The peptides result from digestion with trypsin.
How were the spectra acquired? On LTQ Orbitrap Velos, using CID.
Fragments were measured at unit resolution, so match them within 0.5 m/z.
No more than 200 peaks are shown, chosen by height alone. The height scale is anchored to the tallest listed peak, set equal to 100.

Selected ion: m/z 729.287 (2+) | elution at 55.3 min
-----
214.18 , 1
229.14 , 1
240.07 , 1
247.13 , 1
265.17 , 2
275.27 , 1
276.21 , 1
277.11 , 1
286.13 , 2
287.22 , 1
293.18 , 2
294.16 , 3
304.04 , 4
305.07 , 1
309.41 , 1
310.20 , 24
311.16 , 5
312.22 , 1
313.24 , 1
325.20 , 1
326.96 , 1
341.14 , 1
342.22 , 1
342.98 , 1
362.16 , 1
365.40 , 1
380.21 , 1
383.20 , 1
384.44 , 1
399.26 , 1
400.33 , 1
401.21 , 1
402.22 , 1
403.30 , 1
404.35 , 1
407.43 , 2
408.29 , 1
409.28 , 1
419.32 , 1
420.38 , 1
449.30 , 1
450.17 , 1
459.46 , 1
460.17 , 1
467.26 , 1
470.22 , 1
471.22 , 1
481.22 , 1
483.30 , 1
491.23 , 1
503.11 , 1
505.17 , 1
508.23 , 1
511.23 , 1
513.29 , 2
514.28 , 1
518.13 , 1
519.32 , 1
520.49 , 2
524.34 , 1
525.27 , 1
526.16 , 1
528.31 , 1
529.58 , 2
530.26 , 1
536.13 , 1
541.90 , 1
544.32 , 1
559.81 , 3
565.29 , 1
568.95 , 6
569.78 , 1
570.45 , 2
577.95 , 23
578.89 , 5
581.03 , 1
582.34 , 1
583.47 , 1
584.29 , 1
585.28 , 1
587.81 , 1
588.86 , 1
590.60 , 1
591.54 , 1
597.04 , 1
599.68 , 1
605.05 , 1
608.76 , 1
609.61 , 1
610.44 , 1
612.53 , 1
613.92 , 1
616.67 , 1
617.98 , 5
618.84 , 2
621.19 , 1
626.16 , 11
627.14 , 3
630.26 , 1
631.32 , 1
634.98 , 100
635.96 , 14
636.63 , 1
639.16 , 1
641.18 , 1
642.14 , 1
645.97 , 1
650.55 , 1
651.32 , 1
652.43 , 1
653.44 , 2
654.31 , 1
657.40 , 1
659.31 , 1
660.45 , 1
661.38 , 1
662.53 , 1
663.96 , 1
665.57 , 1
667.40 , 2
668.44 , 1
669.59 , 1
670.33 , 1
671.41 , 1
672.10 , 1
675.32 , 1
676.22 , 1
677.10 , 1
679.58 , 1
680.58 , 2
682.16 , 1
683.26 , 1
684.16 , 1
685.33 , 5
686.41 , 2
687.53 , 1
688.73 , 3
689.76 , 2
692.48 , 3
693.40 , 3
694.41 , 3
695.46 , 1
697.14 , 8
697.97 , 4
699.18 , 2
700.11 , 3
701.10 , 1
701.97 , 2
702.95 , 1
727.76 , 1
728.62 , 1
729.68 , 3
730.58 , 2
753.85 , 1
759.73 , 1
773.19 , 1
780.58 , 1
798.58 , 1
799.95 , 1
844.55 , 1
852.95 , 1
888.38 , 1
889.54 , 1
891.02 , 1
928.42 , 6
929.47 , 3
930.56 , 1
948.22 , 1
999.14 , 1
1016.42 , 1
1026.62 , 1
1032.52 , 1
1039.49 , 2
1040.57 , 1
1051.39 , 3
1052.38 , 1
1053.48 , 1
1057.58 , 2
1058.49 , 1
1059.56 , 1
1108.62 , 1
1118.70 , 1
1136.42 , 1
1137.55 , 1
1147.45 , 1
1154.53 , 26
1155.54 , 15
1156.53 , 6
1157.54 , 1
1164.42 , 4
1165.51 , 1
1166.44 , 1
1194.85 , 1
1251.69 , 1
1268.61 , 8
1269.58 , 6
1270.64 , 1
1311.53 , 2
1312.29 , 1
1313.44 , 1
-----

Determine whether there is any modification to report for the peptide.
Yes, the peptide bears acetylation on the N-terminus, oxidation on M1 and phosphorylation on Y5.

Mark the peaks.
286.13 = b2-H2O+; 294.16 = y2+; 304.04 = b2+; 513.29 = b4-NH3+; 514.28 = b4-NH3+ iso1; 577.95 = y8++; 626.16 = y9-H2O++ or y9-NH3++; 634.98 = y9++; 685.33 = y5+; 686.41 = y5+ iso1; 928.42 = y6+; 929.47 = y6+ iso1; 1039.49 = y7-H2O+; 1040.57 = y7-H2O+ iso1; 1051.39 = b7+; 1052.38 = b7+ iso1; 1154.53 = y8+; 1155.54 = y8+ iso1; 1164.42 = b8+; 1165.51 = b8+ iso1; 1268.61 = y9+; 1269.58 = y9+ iso1

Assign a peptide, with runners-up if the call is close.
(ac)-M(ox)NPEY(ph)DYLFK [high]

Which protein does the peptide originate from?
Ras-related protein Rab-1A (RAB1A, P62820), residues 4 to 13 (other genes whose proteins hold it: 1).

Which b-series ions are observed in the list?
b2, b7 and b8.

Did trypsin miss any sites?
No missed sites.

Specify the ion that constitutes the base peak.
For m/z 634.98, the assignment is y9++: the last 9 residues (NPEYDYLFK), charge 2+.